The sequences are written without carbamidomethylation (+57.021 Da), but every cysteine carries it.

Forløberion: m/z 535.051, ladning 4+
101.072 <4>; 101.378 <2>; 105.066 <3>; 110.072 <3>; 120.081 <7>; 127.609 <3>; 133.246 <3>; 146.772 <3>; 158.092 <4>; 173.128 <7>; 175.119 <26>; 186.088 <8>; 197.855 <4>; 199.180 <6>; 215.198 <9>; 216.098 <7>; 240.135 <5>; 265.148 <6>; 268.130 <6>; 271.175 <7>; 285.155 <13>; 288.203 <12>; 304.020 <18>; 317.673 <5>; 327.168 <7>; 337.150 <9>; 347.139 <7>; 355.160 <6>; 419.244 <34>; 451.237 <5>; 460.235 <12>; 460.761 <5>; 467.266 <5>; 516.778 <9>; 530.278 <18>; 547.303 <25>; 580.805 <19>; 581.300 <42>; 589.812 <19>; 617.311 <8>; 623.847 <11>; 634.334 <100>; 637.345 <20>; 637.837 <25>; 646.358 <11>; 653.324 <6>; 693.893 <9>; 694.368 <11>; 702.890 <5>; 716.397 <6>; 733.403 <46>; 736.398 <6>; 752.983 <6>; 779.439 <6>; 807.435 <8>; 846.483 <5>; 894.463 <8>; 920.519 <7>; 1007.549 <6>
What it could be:
1) QGVSIADKHIEIIVSQMLR (confidence 0.99)
PTMs: none
Elemental formula: C93H161N27O28S
Theoretical neutral mass: 2136.1725 Da
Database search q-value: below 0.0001
Protein: Multifunctional fusion protein (rpoB, A0ABN0B7Z4)
Protein positions: 2753-2771
Peak assignments:
- 634.33: y5+
- 733.40: y6+
- 581.30: b11-NH3++
- 419.24: y3+
- 175.12: y1+
- 547.30: y4+
- 637.84: b12-NH3++
- 637.35: b12-H2O++
- 580.81: b11-H2O++
- 589.81: b11++
- 530.28: y4-NH3+
- 285.16: b3+
- 460.24: b9-NH3++
- 288.20: y2+
- 646.36: b12++
- 693.89: b13-H2O++
- 516.78: b10-NH3++
- 186.09: b2+
- 617.31: y5-NH3+
- 347.14: internal SQM
- 271.18: y2-NH3+
- 216.10: internal SQ
- 355.16: b4-NH3+
- 268.13: b3-NH3+
- 653.32: b7-H2O+
- 467.27: b5-H2O+
- 846.48: y7+
- 317.67: y5++
- 702.89: b13++
- 101.07: a1+
- 158.09: a2+
- 110.07: immonium H

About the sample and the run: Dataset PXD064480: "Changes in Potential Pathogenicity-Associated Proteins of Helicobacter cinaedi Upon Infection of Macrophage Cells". The material is from Helicobacter cinaedi CCUG 18818 = ATCC BAA-847. Cleavage enzyme: trypsin. The instrument used was Q Exactive HF.